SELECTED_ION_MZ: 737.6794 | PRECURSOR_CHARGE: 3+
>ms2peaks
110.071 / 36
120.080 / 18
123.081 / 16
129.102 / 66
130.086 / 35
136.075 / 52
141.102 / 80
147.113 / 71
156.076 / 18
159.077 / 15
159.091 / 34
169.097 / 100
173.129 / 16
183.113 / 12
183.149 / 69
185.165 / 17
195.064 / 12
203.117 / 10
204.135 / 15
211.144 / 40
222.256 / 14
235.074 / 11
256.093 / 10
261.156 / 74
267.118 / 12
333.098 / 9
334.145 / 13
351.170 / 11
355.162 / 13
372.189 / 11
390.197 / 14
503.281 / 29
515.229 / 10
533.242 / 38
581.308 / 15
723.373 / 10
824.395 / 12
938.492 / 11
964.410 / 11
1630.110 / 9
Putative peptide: M(ox)SVAQPAADSASAALDQTWFK - 85%
Mods: oxidation on M1; Monoisotopic mass: 2210.0314 Da; Mass error: -6.8 ppm; Backbone bonds with an ion: 6 of 20; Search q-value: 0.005; Protein match: lytic cellulose monooxygenase (C4-dehydrogenating) (CERSUDRAFT_85474, M2PHI6); Residues: 101-121
Interpreted peaks:
- Imm-F, 120.080
- y1-H2O, 129.102
- y1-NH3, 130.086
- y1, 147.113
- Imm-W, 159.091
- b2, 235.074
- b3, 334.145
- int PAAD, 355.162
- b5-H2O, 515.229
- b5, 533.242
- y4, 581.308
- y6, 824.395

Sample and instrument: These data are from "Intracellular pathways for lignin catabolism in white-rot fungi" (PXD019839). Species listed for the study: Trametes versicolor and Gelatoporia subvermispora. Proteins were digested with trypsin. Source instrument: Q Exactive.